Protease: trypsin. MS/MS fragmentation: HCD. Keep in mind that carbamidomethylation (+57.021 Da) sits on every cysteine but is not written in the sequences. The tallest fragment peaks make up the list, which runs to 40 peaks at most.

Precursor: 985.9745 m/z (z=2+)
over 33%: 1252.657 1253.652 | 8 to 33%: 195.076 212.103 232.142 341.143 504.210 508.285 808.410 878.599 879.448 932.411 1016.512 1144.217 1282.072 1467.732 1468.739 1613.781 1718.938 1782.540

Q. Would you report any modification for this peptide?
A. No modification to report.

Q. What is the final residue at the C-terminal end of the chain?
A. Arginine (R).

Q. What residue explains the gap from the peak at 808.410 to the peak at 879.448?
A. Gap 71.038: alanine (A), residue mass 71.037.

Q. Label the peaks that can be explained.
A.
m/z 232.142: y2 +GR
m/z 508.285: y4 +YI
m/z 808.410: y6 +HY
m/z 879.448: y7 +A
m/z 1252.657: y10 +PYL
m/z 1467.732: y12 +NT
m/z 212.103: b2 +NP
m/z 341.143: b3 +E
m/z 504.210: b4 +Y
m/z 1613.781: y13-NH3
m/z 195.076: b2-NH3
m/z 1253.652: y10 isotope
m/z 1468.739: y12 isotope

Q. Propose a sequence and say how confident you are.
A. NPEYNTPYLAHYYIGR
Chance of being right: 0.99

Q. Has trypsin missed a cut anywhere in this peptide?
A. None present.